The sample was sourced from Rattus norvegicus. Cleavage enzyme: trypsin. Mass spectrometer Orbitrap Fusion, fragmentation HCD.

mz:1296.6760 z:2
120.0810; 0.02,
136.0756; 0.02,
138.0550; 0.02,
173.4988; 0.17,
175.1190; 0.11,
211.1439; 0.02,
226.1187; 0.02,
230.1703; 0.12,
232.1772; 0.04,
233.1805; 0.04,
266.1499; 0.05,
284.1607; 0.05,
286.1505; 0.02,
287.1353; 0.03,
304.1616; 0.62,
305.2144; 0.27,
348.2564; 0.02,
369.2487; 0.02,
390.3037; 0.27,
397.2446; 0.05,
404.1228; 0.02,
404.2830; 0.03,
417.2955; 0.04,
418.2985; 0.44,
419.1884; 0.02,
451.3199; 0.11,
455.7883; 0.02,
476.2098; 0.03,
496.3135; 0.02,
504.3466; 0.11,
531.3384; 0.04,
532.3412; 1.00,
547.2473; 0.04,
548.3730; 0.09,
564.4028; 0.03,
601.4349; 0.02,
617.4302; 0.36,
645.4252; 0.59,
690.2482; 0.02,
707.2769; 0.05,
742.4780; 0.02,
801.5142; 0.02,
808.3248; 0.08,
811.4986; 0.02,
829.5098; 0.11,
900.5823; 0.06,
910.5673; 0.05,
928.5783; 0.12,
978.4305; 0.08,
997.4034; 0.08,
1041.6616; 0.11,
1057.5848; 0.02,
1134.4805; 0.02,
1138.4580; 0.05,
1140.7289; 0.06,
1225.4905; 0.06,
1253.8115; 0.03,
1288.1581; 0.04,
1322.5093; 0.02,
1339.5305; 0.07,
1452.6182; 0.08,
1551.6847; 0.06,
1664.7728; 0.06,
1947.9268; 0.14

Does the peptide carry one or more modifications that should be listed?
Reportable modification: yes; a TMTpro tag on the N-terminus, carbamidomethylation on C12 and carbamidomethylation on C16.

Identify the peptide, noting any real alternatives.
[TMTpro]-LNLPSVLVLNSC[Carbamidomethyl]GITC[Carbamidomethyl]AGDER
Certainty: 99%

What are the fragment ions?
532.3412: b2+, 304.1616: y2+, 645.4252: b3+, 418.2985: b1+, 617.4302: a3+, 390.3037: a1+, 305.2144: tag ion, 1947.9268: y18+, 928.5783: b6+, 1041.6616: b7+, 504.3466: a2+, 829.5098: b5+, 175.1190: y1+, 808.3248: y7+, 1452.6182: y13+, 978.4305: y9+, 1339.5305: y12+, 900.5823: a6+, 1551.6847: y14+, 1225.4905: y11+, 1664.7728: y15+, 1140.7289: b8+, 910.5673: b6-H2O+, 707.2769: y6+, 266.1499: internal PSV-H2O, 1138.4580: y10+, 397.2446: internal LPSV, 284.1607: internal PSV, 547.2473: y5+, 1288.1581: precursor-NH3++, 287.1353: y2-NH3+, 1253.8115: b9+, 476.2098: y4+, 1322.5093: y12-NH3+, 496.3135: internal PSVLV, 690.2482: y6-NH3+, 211.1439: internal LP, 811.4986: b5-H2O+, 419.1884: y3+, 801.5142: a5+, 742.4780: b4+, 286.1505: y2-H2O+, 404.1228: internal C[Carbamidomethyl]AGD

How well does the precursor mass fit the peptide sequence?
Calculation gives m/z 1296.6759, hence an error of +0.1 ppm.